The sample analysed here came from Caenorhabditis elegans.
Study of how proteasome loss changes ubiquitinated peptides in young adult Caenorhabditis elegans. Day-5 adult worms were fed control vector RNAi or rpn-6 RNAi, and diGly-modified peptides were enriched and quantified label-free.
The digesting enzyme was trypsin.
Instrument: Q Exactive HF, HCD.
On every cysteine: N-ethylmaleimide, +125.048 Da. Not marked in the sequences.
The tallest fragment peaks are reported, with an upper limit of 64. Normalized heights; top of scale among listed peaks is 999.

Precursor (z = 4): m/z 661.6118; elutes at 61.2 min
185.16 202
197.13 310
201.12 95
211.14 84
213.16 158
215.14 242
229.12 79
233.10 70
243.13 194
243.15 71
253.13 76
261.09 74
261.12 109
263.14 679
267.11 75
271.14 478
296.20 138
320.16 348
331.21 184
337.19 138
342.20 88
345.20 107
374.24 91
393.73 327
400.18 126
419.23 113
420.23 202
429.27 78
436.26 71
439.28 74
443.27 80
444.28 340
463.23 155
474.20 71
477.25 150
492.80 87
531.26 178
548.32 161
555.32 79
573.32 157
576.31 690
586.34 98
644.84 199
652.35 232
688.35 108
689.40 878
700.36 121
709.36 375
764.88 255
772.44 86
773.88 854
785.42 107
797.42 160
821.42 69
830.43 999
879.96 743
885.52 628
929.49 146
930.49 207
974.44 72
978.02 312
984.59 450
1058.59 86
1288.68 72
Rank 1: LPEHVIPVVIEETEKK(gg)DEPSLK
Certainty: probable
Close rivals: none in contention
Modifications: a diglycine remnant of ubiquitin on K16; Molecular formula: C118H195N29O39; Theoretical neutral mass: 2642.4167 Da; Precursor error: +0.5 ppm; Cleavages seen: 15 of 21; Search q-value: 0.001; From protein: 63 kDa sperm flagellar membrane protein (CELE_ZC247.1, G5EBP5); Precursor neutral mass: 2642.418 Da; Order not shown by the fragments: L1-P2, E3-H4, T13-E14, P19-K22
Ion assignments:
444.28	y4
573.32	y5
688.35	y6
930.49	y7
1058.59	y8
1288.68	y10
644.84	y10^2+
709.36	y11^2+
773.88	y12^2+
830.43	y13^2+
879.96	y14^2+
929.49	y15^2+
978.02	y16^2+
652.35	y16^3+
211.14	b2
477.25	b4
576.31	b5
689.40	b6
345.20	b6^2+
393.73	b7^2+
885.52	b8
443.27	b8^2+
984.59	b9
492.80	b9^2+
555.32	y5-H2O
700.36	y11-H2O^2+
764.88	y12-H2O^2+
821.42	y13-H2O^2+
548.32	a5
185.16	internal VI-CO
197.13	internal PV
201.12	internal SL
213.16	internal VI
215.14	internal IE-CO
243.13	internal IE
267.11	internal EH
296.20	internal PVV
342.20	internal VIE
463.23	internal PEHV